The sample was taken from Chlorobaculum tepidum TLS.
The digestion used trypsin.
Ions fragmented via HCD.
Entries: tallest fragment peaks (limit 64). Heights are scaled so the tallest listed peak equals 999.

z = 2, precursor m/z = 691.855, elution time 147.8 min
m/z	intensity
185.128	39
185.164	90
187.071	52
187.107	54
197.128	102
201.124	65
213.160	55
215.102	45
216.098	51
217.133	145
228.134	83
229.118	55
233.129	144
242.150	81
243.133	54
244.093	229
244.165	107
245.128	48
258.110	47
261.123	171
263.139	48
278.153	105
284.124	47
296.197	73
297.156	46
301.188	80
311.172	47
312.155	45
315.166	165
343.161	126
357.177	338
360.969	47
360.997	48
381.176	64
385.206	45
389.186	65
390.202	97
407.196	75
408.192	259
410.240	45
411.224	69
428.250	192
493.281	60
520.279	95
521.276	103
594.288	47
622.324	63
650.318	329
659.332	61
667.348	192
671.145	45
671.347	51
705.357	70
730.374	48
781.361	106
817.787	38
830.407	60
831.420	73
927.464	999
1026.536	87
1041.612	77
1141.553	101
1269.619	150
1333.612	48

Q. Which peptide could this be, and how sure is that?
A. {"LGADVPYFLEMK": "very high"}

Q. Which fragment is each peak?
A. y7 (927.464), b4 (357.177), y5-17 (650.318), internal PYF (408.192), internal GAD (244.093), y5 (667.348), y2-17 (261.123), y11 (1269.619), internal GADV (343.161), internal PYFLEM (781.361), y2 (278.153), internal PYFL (521.276), internal VP (197.128), y9 (1141.553), internal FLE (390.202), y4 (520.279), y8 (1026.536), b3 (242.150), y3 (407.196), y3-18 (389.186), y6 (830.407), internal LE (243.133), internal DV-28 (187.107), internal AD (187.071), internal DVP (312.155), internal DV (215.102)

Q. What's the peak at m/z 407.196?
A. What appears at m/z 407.196 is y3, namely the last 3 residues (EMK), charge 1+.

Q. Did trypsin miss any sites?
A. No.

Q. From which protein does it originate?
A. 4-diphosphocytidyl-2-C-methyl-D-erythritol kinase (ispE, Q8KCC7), residues 132 to 143.